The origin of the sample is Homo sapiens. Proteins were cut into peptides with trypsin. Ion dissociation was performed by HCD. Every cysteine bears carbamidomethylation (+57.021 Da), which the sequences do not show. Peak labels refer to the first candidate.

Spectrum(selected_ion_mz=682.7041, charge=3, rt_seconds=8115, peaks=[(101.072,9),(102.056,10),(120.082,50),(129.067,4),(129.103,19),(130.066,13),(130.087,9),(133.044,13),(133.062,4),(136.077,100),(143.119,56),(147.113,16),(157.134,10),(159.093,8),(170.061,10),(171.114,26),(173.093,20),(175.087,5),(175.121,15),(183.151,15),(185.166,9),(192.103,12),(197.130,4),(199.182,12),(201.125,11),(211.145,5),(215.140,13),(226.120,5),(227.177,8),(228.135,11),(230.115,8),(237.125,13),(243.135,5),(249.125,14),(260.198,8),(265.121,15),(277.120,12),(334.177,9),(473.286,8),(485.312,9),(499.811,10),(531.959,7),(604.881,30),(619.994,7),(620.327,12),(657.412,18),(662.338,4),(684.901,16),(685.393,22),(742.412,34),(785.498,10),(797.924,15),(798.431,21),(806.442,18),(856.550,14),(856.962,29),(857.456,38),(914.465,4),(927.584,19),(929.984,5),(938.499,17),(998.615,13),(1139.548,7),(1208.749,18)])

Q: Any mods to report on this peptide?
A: No modification to report.

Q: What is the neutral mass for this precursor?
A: (m/z − 1.00728) × 3 = 2045.090 Da.

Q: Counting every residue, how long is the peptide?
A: The peptide has 19 residues.

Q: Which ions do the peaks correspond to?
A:
175.121,y1
473.286,y4
657.412,y6
785.498,y7
856.550,y8
927.584,y9
998.615,y10
499.811,y10++
1208.749,y12
604.881,y12++
684.901,y13++
742.412,y14++
806.442,y15++
856.962,y16++
938.499,y17++
171.114,b2
334.177,b3
797.924,y15-NH3++
929.984,y17-NH3++
143.119,a2
183.151,internal PL-CO
211.145,internal PL
230.115,internal TQ
237.125,internal YT-CO
265.121,internal YT
101.072,immonium Q
133.044,immonium C(cam)
136.077,immonium Y
798.431,y15-NH3++ isotope
857.456,y16++ isotope

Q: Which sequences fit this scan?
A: AVYTQDCPLAAAKAIQGLR - very strong, 99%

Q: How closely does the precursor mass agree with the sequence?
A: The computed m/z is 682.6982; the error is therefore +8.6 ppm.